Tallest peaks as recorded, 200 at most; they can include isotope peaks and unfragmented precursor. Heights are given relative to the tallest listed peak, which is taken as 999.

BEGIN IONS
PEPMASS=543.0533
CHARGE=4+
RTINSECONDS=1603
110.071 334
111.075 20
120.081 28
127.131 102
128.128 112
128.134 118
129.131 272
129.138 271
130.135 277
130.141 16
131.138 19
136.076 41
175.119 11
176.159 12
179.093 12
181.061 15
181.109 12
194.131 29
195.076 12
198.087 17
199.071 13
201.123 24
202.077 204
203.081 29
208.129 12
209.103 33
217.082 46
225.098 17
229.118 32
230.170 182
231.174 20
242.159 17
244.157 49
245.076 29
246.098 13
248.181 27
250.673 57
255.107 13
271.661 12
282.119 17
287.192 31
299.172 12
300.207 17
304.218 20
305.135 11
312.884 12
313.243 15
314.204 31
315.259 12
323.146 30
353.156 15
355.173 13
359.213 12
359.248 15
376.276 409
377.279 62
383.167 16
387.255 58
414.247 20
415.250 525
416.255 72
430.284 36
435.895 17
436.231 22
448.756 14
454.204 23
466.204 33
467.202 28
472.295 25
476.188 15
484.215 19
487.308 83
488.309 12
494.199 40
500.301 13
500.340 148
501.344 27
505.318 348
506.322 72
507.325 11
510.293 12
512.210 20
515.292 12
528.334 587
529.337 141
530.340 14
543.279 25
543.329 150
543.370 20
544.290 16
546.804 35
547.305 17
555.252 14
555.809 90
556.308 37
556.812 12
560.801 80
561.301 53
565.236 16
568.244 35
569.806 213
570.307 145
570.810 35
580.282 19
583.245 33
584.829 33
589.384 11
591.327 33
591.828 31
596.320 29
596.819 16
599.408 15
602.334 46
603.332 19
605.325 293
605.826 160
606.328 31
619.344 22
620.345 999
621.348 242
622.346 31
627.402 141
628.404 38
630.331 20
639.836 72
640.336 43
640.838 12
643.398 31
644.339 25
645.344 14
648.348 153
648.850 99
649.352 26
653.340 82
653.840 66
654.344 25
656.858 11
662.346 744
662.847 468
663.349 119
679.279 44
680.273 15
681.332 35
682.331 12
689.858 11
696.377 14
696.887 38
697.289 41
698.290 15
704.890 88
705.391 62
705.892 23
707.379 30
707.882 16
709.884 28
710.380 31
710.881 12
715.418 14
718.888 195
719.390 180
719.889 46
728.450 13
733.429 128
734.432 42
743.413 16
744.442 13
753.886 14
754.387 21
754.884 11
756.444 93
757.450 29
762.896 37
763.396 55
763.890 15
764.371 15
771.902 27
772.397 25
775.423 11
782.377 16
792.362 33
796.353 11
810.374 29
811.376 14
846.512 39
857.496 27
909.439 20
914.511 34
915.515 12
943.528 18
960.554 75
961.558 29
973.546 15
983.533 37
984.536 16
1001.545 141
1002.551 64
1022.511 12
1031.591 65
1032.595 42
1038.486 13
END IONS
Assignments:
110.071,Imm-H
111.075,Imm-H iso1
127.131,reporter
128.128,reporter
128.134,reporter
129.131,reporter
129.138,reporter
130.135,reporter
130.141,reporter
131.138,reporter
181.109,internal HA-CO
201.123,internal VE-CO
209.103,internal HA
217.082,internal DE-CO
225.098,internal SH
229.118,internal VE
230.170,tag ion
231.174,tag ion iso1
244.157,y2-H2O 2+
245.076,internal DE
282.119,internal GSH
287.192,b1
299.172,internal ANL
323.146,internal HAN
353.156,internal GSHA
359.248,y1-NH3
376.276,y1
377.279,y1 iso1
383.167,internal TGSH
387.255,a2
415.250,b2
416.255,b2 iso1
436.231,internal HANL
487.308,y2-H2O
488.309,y2-H2O iso1
500.340,a3
501.344,a3 iso1
505.318,y2
506.322,y2 iso1
507.325,y2 iso2
528.334,b3
529.337,b3 iso1
530.340,b3 iso2
560.801,b9-H2O 2+
561.301,b9-H2O 2+ iso1
569.806,b9 2+
570.307,b9 2+ iso1
570.810,b9 2+ iso2
584.829,y8 2+
596.320,b10-H2O 2+
596.819,b10-H2O 2+ iso1
599.408,a4
602.334,y3-H2O
603.332,y3-H2O iso1
605.325,b10 2+
605.826,b10 2+ iso1
606.328,b10 2+ iso2
619.344,y9-H2O 2+
620.345,y3
621.348,y3 iso1
622.346,y3 iso2
627.402,b4
628.404,b4 iso1
648.348,y10-NH3 2+
648.850,y10-NH3 2+ iso1
649.352,y10-NH3 2+ iso2
653.340,b11-H2O 2+
653.840,b11-H2O 2+ iso1
654.344,b11-H2O 2+ iso2
656.858,y10 2+
662.346,b11 2+
662.847,b11 2+ iso1
663.349,b11 2+ iso2
707.379,y11 2+
707.882,y11 2+ iso1
709.884,b12-H2O 2+
710.380,b12-NH3 2+
710.881,b12-NH3 2+ iso1
715.418,y4-H2O
718.888,b12 2+
719.390,b12 2+ iso1
719.889,b12 2+ iso2
728.450,a5
733.429,y4
734.432,y4 iso1
756.444,b5
757.450,b5 iso1
762.896,y12-H2O 2+
763.396,y12-H2O 2+ iso1
771.902,y12 2+
772.397,y12 2+ iso1
775.423,b13 2+
846.512,y5
857.496,b6
914.511,b7
915.515,b7 iso1
943.528,y6-NH3
960.554,y6
961.558,y6 iso1
973.546,a8
983.533,b8-H2O
984.536,b8-H2O iso1
1001.545,b8
1002.551,b8 iso1
1031.591,y7
1032.595,y7 iso1
ID: (+229.16)-GQIVETGSHANLIDEK(+229.16) - very high
Chemical formula: C88[13C]8H159N23[15N]2O31 | Share of listed intensity explained: 81% | Backbone bonds with an ion: 15 of 15 | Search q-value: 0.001 | Source protein: ABC transporter ATP-binding protein (EU348_08695, A0A411DLM9) | Observed mass: 2168.184 Da

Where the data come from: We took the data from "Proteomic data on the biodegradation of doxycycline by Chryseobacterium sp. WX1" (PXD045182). Sample from Chryseobacterium sp. P567. Recorded for this sample: strain: WX1; material: cells; time: 24 h; medium: doxycycline degradation medium. For digestion, trypsin was used. Fragment spectra were generated by HCD and measured on Orbitrap Exploris 480.